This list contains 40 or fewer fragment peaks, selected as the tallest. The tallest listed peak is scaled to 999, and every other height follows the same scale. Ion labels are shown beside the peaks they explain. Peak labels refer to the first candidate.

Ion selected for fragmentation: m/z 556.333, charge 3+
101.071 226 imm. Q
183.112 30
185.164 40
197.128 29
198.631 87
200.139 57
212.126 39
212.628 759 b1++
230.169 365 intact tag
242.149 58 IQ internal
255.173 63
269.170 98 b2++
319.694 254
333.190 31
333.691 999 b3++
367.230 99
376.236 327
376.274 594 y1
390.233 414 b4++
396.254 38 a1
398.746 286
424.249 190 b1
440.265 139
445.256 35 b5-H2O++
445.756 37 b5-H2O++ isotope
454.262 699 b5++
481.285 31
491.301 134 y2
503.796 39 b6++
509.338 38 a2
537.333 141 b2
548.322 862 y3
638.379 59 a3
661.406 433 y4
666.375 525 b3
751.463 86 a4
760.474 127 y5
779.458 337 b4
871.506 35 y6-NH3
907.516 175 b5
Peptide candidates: {"[+229.1629]-H[+57.0215]IEIQVLGDK[+229.1629]": "good"}
Modified residues: a TMT 6/10/11-plex tag on the N-terminus, carbamidomethylation on H1 and a TMT 6/10/11-plex tag on K10; Elemental formula: C69[13C]8H129N17[15N]2O21; Theoretical neutral mass: 1665.9820 Da; Bond coverage: 9 of 9; Organism: Mus musculus; Neutral mass: 1665.977 Da; Order taken from the database: none

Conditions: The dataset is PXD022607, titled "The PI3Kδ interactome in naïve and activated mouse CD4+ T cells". Sample origin: Mus musculus. The sample: material: CD4+ T cell blasts; extract: streptavidin affinity purification; mixed: p110δ-AviTag vs control pull-down, unstimulated vs TCR-stimulated. Proteolytic enzyme: trypsin. Instrument: Q Exactive Plus, HCD.